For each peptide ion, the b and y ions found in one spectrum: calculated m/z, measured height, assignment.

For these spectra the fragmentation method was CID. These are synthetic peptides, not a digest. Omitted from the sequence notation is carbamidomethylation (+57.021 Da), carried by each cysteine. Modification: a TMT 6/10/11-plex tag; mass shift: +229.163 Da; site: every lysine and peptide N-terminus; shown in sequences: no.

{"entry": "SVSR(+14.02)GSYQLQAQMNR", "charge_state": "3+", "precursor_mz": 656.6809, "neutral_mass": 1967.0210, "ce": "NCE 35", "masses": [210.605,274.634,289.162,310.153,317.202,337.213,365.724,374.182,409.240,416.271,420.202,430.724,490.772,494.753,503.303,548.261,554.801,576.285,611.343,619.298,648.312,673.419,675.372,710.891,730.441,733.370,747.357,774.920,817.473,826.420,840.440,860.441,897.462,980.536,988.499,1108.595,1151.563,1221.679,1238.595,1295.616,1349.737,1420.775], "heights": [10,20,80,20,100,80,100,10,70,140,150,150,160,90,190,220,490,90,490,799,220,30,420,380,170,50,529,999,80,220,170,470,839,40,150,50,60,60,20,100,20,20], "annotation": ["y3++","y4++","y2","y5++","b1","b4++","b5++","y6++","b6++","b2","y3","y7++","b7++","y8++","b3","y4","b8++","y9++","b9++","y5","y11++","b4","b10++","b11++","b5","y12++","y6","b12++","b6","y14++","b13++","y7","b14++","b7","y8","b8","y9","b9","y10","y11","b10","b11"]}

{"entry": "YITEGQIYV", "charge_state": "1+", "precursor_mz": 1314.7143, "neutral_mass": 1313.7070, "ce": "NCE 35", "masses": [393.234,506.318,607.365,708.356,736.408,793.429,921.488,922.488,1034.572,1197.635], "heights": [30,80,70,20,200,80,749,40,999,629], "annotation": ["b1","b2","b3","y6","b4","b5","b6","y8","b7","b8"]}

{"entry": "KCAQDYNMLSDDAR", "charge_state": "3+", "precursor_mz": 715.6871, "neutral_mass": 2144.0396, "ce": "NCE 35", "masses": [246.156,361.183,374.233,409.752,473.781,531.294,563.242,587.428,612.826,664.283,669.847,676.326,699.801,735.368,791.910,807.367,835.426,892.939,921.409,946.554,950.453,985.971,1061.581,1084.473,1199.500], "heights": [160,70,20,20,70,529,30,20,70,10,240,40,20,190,160,40,40,280,40,10,999,70,20,110,20], "annotation": ["y2","y3","b2++","b3++","b4++","b5++","y5","b1","b6++","y11++","b7++","y6","y12++","b8++","b9++","y7","b10++","b11++","y8","b4","b12++","b13++","b5","y9","y10"]}

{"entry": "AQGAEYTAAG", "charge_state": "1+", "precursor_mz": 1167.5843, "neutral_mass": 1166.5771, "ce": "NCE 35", "masses": [429.266,486.287,557.324,686.367,849.430,867.384,950.478,1021.515,1092.552], "heights": [60,20,120,719,639,30,689,989,999], "annotation": ["b2","b3","b4","b5","b6","y9","b7","b8","b9"]}

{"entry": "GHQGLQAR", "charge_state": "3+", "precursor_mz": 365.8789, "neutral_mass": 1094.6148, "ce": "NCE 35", "masses": [175.119,187.611,212.629,244.153,246.156,272.664,276.658,287.192,305.169,336.693,374.215,424.251,425.740,461.259,487.299,544.320,552.309,609.331,672.379], "heights": [80,10,170,40,240,20,500,70,350,360,220,999,260,50,180,500,10,20,50], "annotation": ["y1","y3++","b2++","y4++","y2","y5++","b3++","b1","b4++","y6++","y3","b2","b6++","b7++","y4","y5","b3","b4","y6"]}

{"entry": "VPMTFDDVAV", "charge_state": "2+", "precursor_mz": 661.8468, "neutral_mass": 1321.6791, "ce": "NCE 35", "masses": [329.239,518.246,557.332,805.448,994.455,1035.502,1134.570], "heights": [666,888,333,222,444,999,888], "annotation": ["b1","y5","b3","b5","y9","b7","b8"]}

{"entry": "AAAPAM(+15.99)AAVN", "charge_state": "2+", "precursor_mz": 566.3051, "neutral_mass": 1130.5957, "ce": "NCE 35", "masses": [232.129,443.282,689.329,758.407,829.444,900.481], "heights": [285,285,285,143,143,999], "annotation": ["y2","b3","y7","b6","b7","b8"]}

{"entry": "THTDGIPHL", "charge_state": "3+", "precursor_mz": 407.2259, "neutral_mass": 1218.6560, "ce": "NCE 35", "masses": [132.102,234.642,269.161,285.166,331.218,342.679,366.214,371.190,376.701,427.732,445.230,468.277,476.258,479.298,536.319,544.788,651.346,752.394,854.457], "heights": [57,143,114,514,86,999,514,257,314,742,29,799,770,29,770,685,285,86,171], "annotation": ["y1","b2++","y2","b3++","b1","b4++","y3","b5++","y7++","b6++","y8++","b2","b7++","y4","y5","b8++","y6","y7","b6"]}

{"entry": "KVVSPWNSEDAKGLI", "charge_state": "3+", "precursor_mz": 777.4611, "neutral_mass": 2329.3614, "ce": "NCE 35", "masses": [294.218,330.236,343.752,393.286,436.802,485.328,578.368,587.428,588.327,635.390,659.465,678.906,681.367,686.497,729.893,730.502,743.427,785.565,800.940,836.459,845.529,872.597,974.572,1015.088,1043.599,1061.604,1155.729,1175.647,1269.772,1361.726,1458.779,1545.811], "heights": [95,119,143,309,357,71,309,119,24,405,214,190,24,167,214,642,285,190,999,143,381,381,167,48,95,285,71,190,48,48,95,71], "annotation": ["b1++","y4++","b2++","b3++","b4++","b5++","b6++","b1","y9++","b7++","y4","b8++","y10++","b2","y11++","y5","b9++","b3","b10++","b11++","y6","b4","y7","b12++","b13++","y8","b6","y9","b7","y10","y11","y12"]}

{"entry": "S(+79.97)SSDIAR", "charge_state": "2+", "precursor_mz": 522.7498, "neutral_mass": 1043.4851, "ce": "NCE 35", "masses": [175.119,246.156,324.669,359.240,397.169,474.267,484.201,561.299,571.233,648.331,686.260,799.344,870.381], "heights": [160,40,20,350,70,999,100,30,50,140,210,30,100], "annotation": ["y1","y2","y6++","y3","b1","y4","b2","y5","b3","y6","b4","b5","b6"]}

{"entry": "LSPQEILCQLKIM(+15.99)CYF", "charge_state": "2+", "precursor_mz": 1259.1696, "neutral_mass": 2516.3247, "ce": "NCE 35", "masses": [784.440,885.023,897.524,941.565,1010.608,1015.083,1106.558,1170.639,1219.642,1411.782], "heights": [333,666,333,999,333,333,166,166,833,166], "annotation": ["b5","b11++","b6","b12++","b7","b13++","y6","b8","y7","b10"]}

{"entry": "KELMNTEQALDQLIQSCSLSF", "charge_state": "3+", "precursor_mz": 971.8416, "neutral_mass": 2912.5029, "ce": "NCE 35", "masses": [358.739,415.281,480.801,537.823,587.428,588.347,613.265,652.868,700.297,716.897,752.416,808.958,828.356,829.555,866.471,930.500,941.440,960.595,987.043,1043.585,1054.524,1074.638,1107.614,1151.130,1182.582,1231.145,1274.661,1297.609,1304.728,1331.203,1410.693,1481.730,1609.789,1616.908], "heights": [20,20,20,20,10,30,30,100,50,150,230,569,190,130,240,380,320,20,320,999,50,10,519,120,30,100,50,90,10,130,10,10,10,20], "annotation": ["b2++","b3++","b4++","b5++","b1","b6++","y5","b7++","y6","b8++","b9++","b10++","y7","b3","b11++","b12++","y8","b4","b13++","b14++","y9","b5","b15++","b16++","y10","b17++","b18++","y11","b7","b19++","y12","y13","y14","b10"]}

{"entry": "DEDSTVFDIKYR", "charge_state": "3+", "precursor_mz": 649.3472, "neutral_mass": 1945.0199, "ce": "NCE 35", "masses": [338.182,345.197,348.224,404.766,462.279,474.240,535.813,585.348,589.267,635.871,676.299,679.388,695.440,736.901,777.346,801.422,804.930,808.524,876.415,886.461,923.551,1023.483,1070.620,1138.510], "heights": [91,303,20,999,81,71,61,81,394,151,20,686,40,141,111,151,232,232,111,434,50,30,121,262], "annotation": ["y2","b1","y3++","y4++","y5++","b2","y6++","y7++","b3","y8++","b4","y9++","y3","y10++","b5","y11++","b10++","y4","b6","b11++","y5","b7","y6","b8"]}

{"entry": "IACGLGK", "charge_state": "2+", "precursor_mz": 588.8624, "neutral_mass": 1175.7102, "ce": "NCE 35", "masses": [343.254,376.276,414.291,433.297,546.381,574.322,603.403,631.344,744.428,763.433,801.449,834.471], "heights": [440,100,280,350,170,190,300,100,220,440,80,999], "annotation": ["b1","y1","b2","y2","y3","b3","y4","b4","b5","y5","b6","y6"]}